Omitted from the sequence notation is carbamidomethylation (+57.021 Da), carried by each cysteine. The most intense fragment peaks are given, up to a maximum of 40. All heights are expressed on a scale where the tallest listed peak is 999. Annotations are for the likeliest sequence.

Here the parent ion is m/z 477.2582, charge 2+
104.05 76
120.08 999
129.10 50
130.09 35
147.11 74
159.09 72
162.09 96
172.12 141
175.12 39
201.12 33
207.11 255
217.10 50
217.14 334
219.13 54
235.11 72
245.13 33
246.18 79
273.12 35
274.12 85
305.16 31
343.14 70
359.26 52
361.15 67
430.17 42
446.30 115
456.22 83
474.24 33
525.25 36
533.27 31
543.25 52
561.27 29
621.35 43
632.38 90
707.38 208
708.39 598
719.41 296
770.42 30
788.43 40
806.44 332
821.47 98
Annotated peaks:
y1 147.11
y2 246.18
y3 359.26
y4 446.30
y5 632.38
y6 719.41
y7 806.44
b2 235.11
y1-18 129.10
y1-17 130.09
y7-18 788.43
a2 207.11
SL internal 201.12
SW internal 274.12
SSW-18 internal 343.14
SSW internal 361.15
SWSL internal 474.24
F immonium 120.08
W immonium 159.09
Suggested sequence: FSSWSLVK [high]
PTMs: none
Calculated mass: 952.5018 Da
Intensity explained: 57%
Bonds covered: 7 of 7
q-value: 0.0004
Measured neutral mass: 952.502 Da
Residues whose order the peaks leave open: none

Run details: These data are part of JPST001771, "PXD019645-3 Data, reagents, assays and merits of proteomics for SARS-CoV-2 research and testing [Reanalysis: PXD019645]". Recorded for this sample: material: cells. Peptides were generated by digestion with trypsin. Measured on Orbitrap Fusion Lumos.